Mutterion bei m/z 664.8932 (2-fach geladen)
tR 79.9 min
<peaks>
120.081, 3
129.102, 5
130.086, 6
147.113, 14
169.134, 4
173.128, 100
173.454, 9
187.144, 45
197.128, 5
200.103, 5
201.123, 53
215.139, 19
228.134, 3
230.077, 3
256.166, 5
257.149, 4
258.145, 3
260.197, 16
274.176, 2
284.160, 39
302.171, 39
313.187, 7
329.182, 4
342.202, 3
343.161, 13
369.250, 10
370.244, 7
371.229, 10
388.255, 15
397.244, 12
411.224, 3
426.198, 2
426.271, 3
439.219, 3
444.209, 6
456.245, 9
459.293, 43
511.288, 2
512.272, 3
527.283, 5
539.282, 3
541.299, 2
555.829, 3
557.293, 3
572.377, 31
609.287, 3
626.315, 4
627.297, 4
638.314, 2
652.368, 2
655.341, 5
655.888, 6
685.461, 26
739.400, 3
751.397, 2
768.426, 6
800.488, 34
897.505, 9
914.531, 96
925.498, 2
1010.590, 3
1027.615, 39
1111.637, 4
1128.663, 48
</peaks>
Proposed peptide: SLTLNDLLAQIK
Certainty: 0.99
Modifications: none | Error: +0.5 ppm | Bonds covered: 10 of 11 | Protein match: DUF5644 domain-containing protein (SMUL_1336, A0AA86E2A7) | Location: 32-43 | Species: Sulfurospirillum multivorans | Measured neutral mass: 1327.772 Da | Order not fixed by the main ion series: S1-L2
Ions assigned: y(1)-H2O 129.102 | y(1)-NH3 130.086 | y(1) 147.113 | a(2) 173.128 | LT-CO internal 187.144 | LT-H2O internal 197.128 | AQ internal 200.103 | b(2) 201.123 | LT internal 215.139 | LN internal 228.134 | ND internal 230.077 | y(2) 260.197 | a(3) 274.176 | b(3)-H2O 284.160 | b(3) 302.171 | LAQ internal 313.187 | TLN internal 329.182 | DLL internal 342.202 | LND internal 343.161 | y(3)-H2O 370.244 | y(3)-NH3 371.229 | y(3) 388.255 | b(4)-H2O 397.244 | LLAQ internal 426.271 | TLND internal 444.209 | LNDL internal 456.245 | y(4) 459.293 | b(5)-H2O 511.288 | b(5)-NH3 512.272 | y(10)-H2O²⁺ 555.829 | y(5) 572.377 | b(6)-H2O 626.315 | b(6)-NH3 627.297 | precursor-H2O²⁺ 655.888 | y(6) 685.461 | b(7)-H2O 739.400 | y(7) 800.488 | y(8)-NH3 897.505 | y(8) 914.531 | y(9)-NH3 1010.590 | y(9) 1027.615 | y(10)-NH3 1111.637 | y(10) 1128.663

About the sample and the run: The study covers Sulfurospirillum multivorans and Sulfurospirillum cavolei NBRC 109482. Proteomics of Sulfurospirillum multivorans and Sulfurospirillum cavolei to study fermentative hydrogen production. Cells were grown on pyruvate alone (fermentation) or pyruvate with fumarate as electron acceptor (respiration), and their proteomes were compared to identify the hydrogenase and enzymes involved in fermentation. Digest: trypsin. For these measurements the instrument was Orbitrap Fusion and fragmentation was done by HCD.